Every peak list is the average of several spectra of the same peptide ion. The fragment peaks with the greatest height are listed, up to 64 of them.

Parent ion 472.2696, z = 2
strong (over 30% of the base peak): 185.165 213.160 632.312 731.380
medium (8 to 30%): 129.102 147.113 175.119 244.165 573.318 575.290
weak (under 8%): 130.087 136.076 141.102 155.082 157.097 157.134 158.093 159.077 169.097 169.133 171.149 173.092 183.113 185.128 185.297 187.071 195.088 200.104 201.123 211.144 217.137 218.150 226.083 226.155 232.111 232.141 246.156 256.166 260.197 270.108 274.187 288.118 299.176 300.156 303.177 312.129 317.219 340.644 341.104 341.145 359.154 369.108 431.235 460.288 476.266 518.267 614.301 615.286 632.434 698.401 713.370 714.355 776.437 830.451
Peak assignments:
* 175.12 = y1 +R
* 246.16 = y2 +A
* 303.18 = y3 +G
* 431.24 = y4 +Q
* 518.27 = y5 +S
* 575.29 = y6 +G
* 632.31 = y7 +G
* 731.38 = y8 +V
* 830.45 = y9 +V
* 213.16 = b2 +LV
* 158.09 = y1-NH3
* 614.30 = y7-H2O
* 615.29 = y7-NH3
* 713.37 = y8-H2O
* 714.36 = y8-NH3
* 185.17 = a2
* 129.10 = int VG-CO
* 157.10 = int VG
* 256.17 = int VVG
Proposed peptide: LVVGGSQGAR - firm
Formula: C39H70N14O13
Explained intensity: 69%
Organism: Escherichia coli
Residues whose order the peaks leave open: none

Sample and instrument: This sample is of Escherichia coli origin. Tandem mass spectra were obtained by HCD.